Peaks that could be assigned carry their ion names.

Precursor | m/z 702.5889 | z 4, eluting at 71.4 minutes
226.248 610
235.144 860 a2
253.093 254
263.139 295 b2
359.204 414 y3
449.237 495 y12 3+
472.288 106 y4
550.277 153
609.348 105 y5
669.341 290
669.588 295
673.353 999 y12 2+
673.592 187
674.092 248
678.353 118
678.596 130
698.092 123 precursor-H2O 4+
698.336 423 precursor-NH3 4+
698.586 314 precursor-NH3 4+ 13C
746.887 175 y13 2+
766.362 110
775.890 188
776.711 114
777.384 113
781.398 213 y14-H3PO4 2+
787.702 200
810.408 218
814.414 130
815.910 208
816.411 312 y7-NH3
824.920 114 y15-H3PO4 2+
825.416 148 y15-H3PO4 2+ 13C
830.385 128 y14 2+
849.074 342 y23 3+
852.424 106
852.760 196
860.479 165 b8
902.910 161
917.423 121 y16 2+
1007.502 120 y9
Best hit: YVGKPLMANSSS[+79.9663]FPQLSSSHHIPSR
Match confidence: 0.85
Also possible: n/a
PTMs: phosphorylation on S12 | Theoretical neutral mass: 2806.3262 Da | Matched intensity: 60% | Precursor neutral mass: 2806.326 Da

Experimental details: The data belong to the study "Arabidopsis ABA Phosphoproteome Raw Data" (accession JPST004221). The specimen is from Arabidopsis thaliana. Digestion enzyme: trypsin. Precursors were fragmented using HCD; instrument: Q Exactive.